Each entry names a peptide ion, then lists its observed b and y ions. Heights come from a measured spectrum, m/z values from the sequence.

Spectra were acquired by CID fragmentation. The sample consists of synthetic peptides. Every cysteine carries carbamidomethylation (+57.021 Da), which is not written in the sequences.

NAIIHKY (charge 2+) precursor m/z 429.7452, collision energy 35
182.081 ... 100% [y1],
186.087 ... 26% [b2],
280.663 ... 5% [y4²⁺],
299.171 ... 55% [b3],
310.176 ... 51% [y2],
337.205 ... 9% [y5²⁺],
339.208 ... 17% [b6²⁺],
372.724 ... 20% [y6²⁺],
412.255 ... 33% [b4],
447.235 ... 22% [y3],
549.314 ... 45% [b5],
560.319 ... 79% [y4],
673.403 ... 60% [y5],
677.409 ... 65% [b6],
744.440 ... 5% [y6]

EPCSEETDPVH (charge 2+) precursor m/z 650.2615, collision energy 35
227.103 ... 1% [b2],
352.198 ... 100% [y3],
387.133 ... 2% [b3],
457.199 ... 1% [y8²⁺],
467.225 ... 61% [y4],
474.165 ... 3% [b4],
537.214 ... 87% [y9²⁺],
568.273 ... 75% [y5],
603.208 ... 5% [b5],
697.315 ... 83% [y6],
732.250 ... 3% [b6],
826.358 ... 23% [y7],
833.298 ... 1% [b7],
913.390 ... 46% [y8],
948.325 ... 6% [b8],
1073.420 ... 3% [y9],
1144.446 ... 12% [b10]

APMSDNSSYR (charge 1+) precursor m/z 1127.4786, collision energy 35
425.214 ... 2% [y3],
502.197 ... 2% [b5],
512.246 ... 4% [y4],
616.240 ... 3% [b6],
626.289 ... 100% [y5],
703.272 ... 1% [b7],
741.316 ... 6% [y6],
790.304 ... 1% [b8],
828.348 ... 8% [y7],
953.367 ... 3% [b9],
959.389 ... 23% [y8],
1056.442 ... 3% [y9]

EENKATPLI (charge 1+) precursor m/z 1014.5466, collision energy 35
342.239 ... 2% [y3],
373.135 ... 2% [b3],
443.286 ... 5% [y4],
501.230 ... 7% [b4],
572.267 ... 17% [b5],
642.419 ... 3% [y6],
673.315 ... 100% [b6],
756.461 ... 20% [y7],
883.452 ... 23% [b8],
885.504 ... 3% [y8]

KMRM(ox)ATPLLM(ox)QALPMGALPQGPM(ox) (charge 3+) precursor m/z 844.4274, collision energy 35
263.106 ... 6% [y2],
320.127 ... 6% [y3],
473.254 ... 1% [b8²⁺],
529.796 ... 7% [b9²⁺],
545.239 ... 26% [y5],
603.314 ... 3% [b10²⁺],
634.316 ... 1% [b5],
658.323 ... 6% [y6],
667.343 ... 3% [b11²⁺],
702.862 ... 9% [b12²⁺],
729.360 ... 3% [y7],
735.364 ... 3% [b6],
759.404 ... 39% [b13²⁺],
786.381 ... 7% [y8],
807.930 ... 3% [b14²⁺],
832.417 ... 3% [b7],
873.450 ... 4% [b15²⁺],
901.961 ... 2% [b16²⁺],
917.422 ... 2% [y9],
937.480 ... 10% [b17²⁺],
945.501 ... 2% [b8],
994.022 ... 100% [b18²⁺],
1014.475 ... 21% [y10],
1042.548 ... 3% [b19²⁺],
1058.585 ... 1% [b9],
1106.577 ... 37% [b20²⁺],
1127.559 ... 3% [y11],
1135.088 ... 35% [b21²⁺],
1136.570 ... 8% [y21²⁺],
1183.614 ... 11% [b22²⁺],
1198.596 ... 2% [y12],
1326.654 ... 1% [y13],
1473.690 ... 1% [y14]

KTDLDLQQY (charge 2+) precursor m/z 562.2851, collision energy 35
182.081 ... 23% [y1],
229.634 ... 1% [b4²⁺],
230.150 ... 3% [b2],
310.140 ... 35% [y2],
343.690 ... 3% [b6²⁺],
345.177 ... 4% [b3],
407.719 ... 21% [b7²⁺],
438.198 ... 14% [y3],
458.261 ... 35% [b4],
471.748 ... 52% [b8²⁺],
551.282 ... 10% [y4],
573.288 ... 24% [b5],
666.309 ... 16% [y5],
686.372 ... 49% [b6],
779.393 ... 3% [y6],
814.430 ... 100% [b7],
894.420 ... 2% [y7],
942.489 ... 68% [b8],
995.468 ... 2% [y8]

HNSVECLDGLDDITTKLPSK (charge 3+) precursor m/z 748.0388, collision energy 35
234.145 ... 3% [y2],
252.109 ... 12% [b2],
331.198 ... 37% [y3],
339.141 ... 2% [b3],
364.145 ... 2% [b6²⁺],
387.740 ... 4% [y7²⁺],
420.687 ... 6% [b7²⁺],
438.210 ... 5% [b4],
444.282 ... 38% [y4],
478.201 ... 1% [b8²⁺],
501.795 ... 12% [y9²⁺],
506.711 ... 2% [b9²⁺],
559.309 ... 14% [y10²⁺],
563.253 ... 8% [b10²⁺],
567.252 ... 16% [b5],
572.377 ... 13% [y5],
615.851 ... 5% [y11²⁺],
644.361 ... 52% [y12²⁺],
673.424 ... 22% [y6],
678.280 ... 3% [b12²⁺],
701.875 ... 7% [y13²⁺],
727.283 ... 21% [b6],
734.822 ... 5% [b13²⁺],
758.417 ... 3% [y14²⁺],
774.472 ... 59% [y7],
785.346 ... 5% [b14²⁺],
835.870 ... 3% [b15²⁺],
838.432 ... 13% [y15²⁺],
840.367 ... 16% [b7],
887.556 ... 12% [y8],
899.917 ... 4% [b16²⁺],
902.953 ... 7% [y16²⁺],
952.488 ... 9% [y17²⁺],
955.394 ... 39% [b8],
956.459 ... 60% [b17²⁺],
996.004 ... 100% [y18²⁺],
1002.583 ... 13% [y9],
1004.986 ... 4% [b18²⁺],
1012.415 ... 21% [b9],
1048.502 ... 9% [b19²⁺],
1053.025 ... 86% [y19²⁺],
1117.610 ... 25% [y10],
1125.499 ... 10% [b10],
1230.694 ... 2% [y11],
1240.526 ... 11% [b11],
1287.715 ... 12% [y12],
1355.553 ... 18% [b12],
1402.742 ... 3% [y13],
1468.637 ... 5% [b13],
1569.685 ... 3% [b14],
1670.733 ... 3% [b15]

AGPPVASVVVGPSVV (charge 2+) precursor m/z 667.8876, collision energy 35
323.171 ... 8% [b4],
401.239 ... 4% [y4],
422.240 ... 13% [b5],
458.261 ... 67% [y5],
493.277 ... 11% [b6],
557.329 ... 35% [y6],
580.309 ... 4% [b7],
656.398 ... 12% [y7],
679.377 ... 7% [b8],
755.466 ... 3% [y8],
778.446 ... 39% [b9],
842.498 ... 11% [y9],
877.514 ... 100% [b10],
913.535 ... 15% [y10],
934.536 ... 6% [b11],
1118.620 ... 2% [b13]

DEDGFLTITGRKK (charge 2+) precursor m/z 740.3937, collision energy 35
245.077 ... 3% [b2],
275.208 ... 5% [y2],
351.735 ... 1% [y6²⁺],
360.104 ... 7% [b3],
402.259 ... 5% [y7²⁺],
417.125 ... 6% [b4],
431.309 ... 5% [y3],
458.801 ... 7% [y8²⁺],
488.330 ... 19% [y4],
532.335 ... 5% [y9²⁺],
560.846 ... 78% [y10²⁺],
564.194 ... 14% [b5],
589.378 ... 42% [y5],
603.293 ... 2% [b11²⁺],
618.359 ... 43% [y11²⁺],
667.341 ... 16% [b12²⁺],
677.278 ... 45% [b6],
682.880 ... 100% [y12²⁺],
702.462 ... 31% [y6],
778.325 ... 7% [b7],
803.510 ... 59% [y7],
891.409 ... 2% [b8],
916.594 ... 43% [y8],
992.457 ... 7% [b9],
1063.662 ... 7% [y9],
1120.684 ... 5% [y10],
1205.580 ... 15% [b11],
1235.711 ... 3% [y11],
1333.675 ... 27% [b12]

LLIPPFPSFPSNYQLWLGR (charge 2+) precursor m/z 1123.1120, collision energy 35
681.433 ... 4% [b6],
856.433 ... 2% [y14²⁺],
953.486 ... 100% [y16²⁺],
1010.028 ... 9% [y17²⁺],
1012.587 ... 4% [b9],
1233.637 ... 7% [y10],
1564.791 ... 11% [y13],
1905.965 ... 4% [y16]